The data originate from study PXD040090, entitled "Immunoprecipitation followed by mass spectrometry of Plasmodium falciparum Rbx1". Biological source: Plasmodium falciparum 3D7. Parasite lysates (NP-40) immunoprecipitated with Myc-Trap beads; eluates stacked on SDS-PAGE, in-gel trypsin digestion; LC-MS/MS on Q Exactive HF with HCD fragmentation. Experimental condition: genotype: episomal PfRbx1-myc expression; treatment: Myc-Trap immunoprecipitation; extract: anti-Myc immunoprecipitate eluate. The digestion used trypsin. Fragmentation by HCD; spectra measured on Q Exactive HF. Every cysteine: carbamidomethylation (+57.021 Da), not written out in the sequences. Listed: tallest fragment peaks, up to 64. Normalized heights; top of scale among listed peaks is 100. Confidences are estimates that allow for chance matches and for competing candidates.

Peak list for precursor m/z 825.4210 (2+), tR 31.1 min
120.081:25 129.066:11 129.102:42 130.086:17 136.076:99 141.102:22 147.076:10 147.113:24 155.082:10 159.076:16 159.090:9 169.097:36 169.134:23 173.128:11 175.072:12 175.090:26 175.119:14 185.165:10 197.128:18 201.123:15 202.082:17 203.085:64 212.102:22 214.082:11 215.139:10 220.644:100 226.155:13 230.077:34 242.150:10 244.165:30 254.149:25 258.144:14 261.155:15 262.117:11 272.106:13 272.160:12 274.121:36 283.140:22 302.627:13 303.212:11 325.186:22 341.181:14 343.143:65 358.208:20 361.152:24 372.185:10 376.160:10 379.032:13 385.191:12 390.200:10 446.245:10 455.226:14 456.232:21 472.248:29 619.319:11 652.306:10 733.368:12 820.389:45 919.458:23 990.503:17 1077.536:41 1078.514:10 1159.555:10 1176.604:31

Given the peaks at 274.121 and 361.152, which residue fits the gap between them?
Gap 87.031: serine (S), residue mass 87.032.

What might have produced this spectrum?
MAASIVSAVSNFNNPK
Chance of being right: 99%

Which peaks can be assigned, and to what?
ion	m/z
y1	147.113
y2	244.165
y3	358.208
y4	472.248
y5	619.319
y6	733.368
y7	820.389
y8	919.458
y9	990.503
y10	1077.536
y11	1176.604
b2	203.085
b3	274.121
b4	361.152
y1-H2O	129.102
y1-NH3	130.086
y2-H2O	226.155
y3-NH3	341.181
y4-NH3	455.226
y11-NH3	1159.555
b4-H2O	343.143
b5-H2O	456.232
a2	175.090
internal-AS	159.076
internal-SI-CO	173.128
internal-SI	201.123
internal-SN	202.082
internal-NP	212.102
internal-ASI-H2O	254.149
internal-VSA	258.144
internal-NF	262.117
internal-ASI	272.160
internal-AVSN	372.185
internal-NFN	376.160
F immonium	120.081